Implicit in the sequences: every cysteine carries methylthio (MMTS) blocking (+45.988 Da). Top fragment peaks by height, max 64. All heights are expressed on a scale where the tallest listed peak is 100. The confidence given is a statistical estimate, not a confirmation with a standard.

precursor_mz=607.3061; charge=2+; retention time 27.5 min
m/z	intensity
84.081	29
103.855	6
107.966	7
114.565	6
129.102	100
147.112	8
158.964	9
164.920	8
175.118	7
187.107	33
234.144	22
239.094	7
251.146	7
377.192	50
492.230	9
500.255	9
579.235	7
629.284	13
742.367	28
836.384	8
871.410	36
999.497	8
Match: DVKEIHEESK, probability 99%
Modified residues: none
Chemical formula: C51H84N14O20
Monoisotopic mass: 1212.5986 Da
Precursor mass error: -0.8 ppm
Share of listed intensity explained: 71%
Protein match: Long-chain-fatty-acid--CoA ligase 1 (FAA1, P30624)
Location: 63-72
Organism: Saccharomyces cerevisiae
Order not shown by the fragments: D1-V2
Explained peaks:
- imm K-17, 84.08
- y1-18, 129.10
- y1, 147.11
- a2, 187.11
- y2, 234.14
- y4, 492.23
- y8^2+, 500.26
- y5, 629.28
- y6, 742.37
- y7, 871.41
- y8, 999.50

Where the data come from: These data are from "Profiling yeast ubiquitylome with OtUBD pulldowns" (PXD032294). In terms of species, the sample is from Saccharomyces cerevisiae. Conditions of this sample: material: whole cell lysate, affinity pulldown eluate; medium: YPD; time: mid-exponential phase. The digest was prepared with trypsin. Analysis was carried out on Q Exactive.